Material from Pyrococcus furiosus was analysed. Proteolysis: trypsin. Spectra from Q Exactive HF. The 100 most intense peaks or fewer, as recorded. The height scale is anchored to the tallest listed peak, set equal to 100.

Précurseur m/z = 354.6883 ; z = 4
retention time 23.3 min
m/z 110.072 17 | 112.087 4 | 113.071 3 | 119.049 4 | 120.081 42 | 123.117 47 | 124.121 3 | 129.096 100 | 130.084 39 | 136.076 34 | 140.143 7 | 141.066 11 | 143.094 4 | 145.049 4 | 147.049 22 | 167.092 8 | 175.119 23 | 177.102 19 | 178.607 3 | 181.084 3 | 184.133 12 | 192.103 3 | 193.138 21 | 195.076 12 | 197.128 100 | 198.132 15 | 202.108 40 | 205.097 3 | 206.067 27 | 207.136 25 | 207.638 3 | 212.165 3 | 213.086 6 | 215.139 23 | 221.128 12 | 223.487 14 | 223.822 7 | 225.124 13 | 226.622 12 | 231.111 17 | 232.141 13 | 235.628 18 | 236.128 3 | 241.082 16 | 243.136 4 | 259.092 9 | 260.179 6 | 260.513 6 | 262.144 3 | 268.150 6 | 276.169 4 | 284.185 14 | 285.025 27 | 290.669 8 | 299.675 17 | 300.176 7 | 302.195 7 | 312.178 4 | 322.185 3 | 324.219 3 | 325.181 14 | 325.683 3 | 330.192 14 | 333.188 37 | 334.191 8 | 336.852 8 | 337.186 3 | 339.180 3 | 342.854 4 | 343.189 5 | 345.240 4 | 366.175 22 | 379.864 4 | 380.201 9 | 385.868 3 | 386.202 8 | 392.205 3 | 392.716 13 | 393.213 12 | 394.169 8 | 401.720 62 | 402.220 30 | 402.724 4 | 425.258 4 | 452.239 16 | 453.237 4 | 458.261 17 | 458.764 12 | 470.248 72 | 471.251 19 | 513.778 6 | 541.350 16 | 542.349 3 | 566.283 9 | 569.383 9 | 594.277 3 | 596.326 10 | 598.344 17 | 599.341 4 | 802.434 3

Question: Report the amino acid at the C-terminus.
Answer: The residue is arginine (R).

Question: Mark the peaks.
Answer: 175.119 y1 +R | 232.141 y2 +G | 333.188 y3 +T | 470.248 y4 +H | 235.628 y4²⁺ | 598.344 y5 +K | 299.675 y5²⁺ | 802.434 y7 +GF | 401.720 y7²⁺ | 268.150 y7³⁺ | 458.261 y8²⁺ +L | 243.136 b2 +EL | 452.239 y4-H2O | 226.622 y4-H2O²⁺ | 290.669 y5-H2O²⁺ | 392.716 y7-H2O²⁺ | 513.778 y9-H2O²⁺ | 225.124 b2-H2O | 215.139 a2 | 110.072 H immonium | 112.087 R-NH3 immonium | 120.081 F immonium | 236.128 y4²⁺ isotope | 300.176 y5²⁺ isotope | 334.191 y3 isotope | 402.220 y7²⁺ isotope | 402.724 y7²⁺ 2nd isotope | 453.237 y4-H2O isotope | 458.764 y8²⁺ isotope | 471.251 y4 isotope

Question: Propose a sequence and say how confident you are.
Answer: ELEELGFKHTGR
Match probability: 0.99
Also possible: nothing close

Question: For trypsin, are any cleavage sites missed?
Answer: Missed cleavages: 1; C-terminal to K8.

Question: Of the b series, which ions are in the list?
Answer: b2.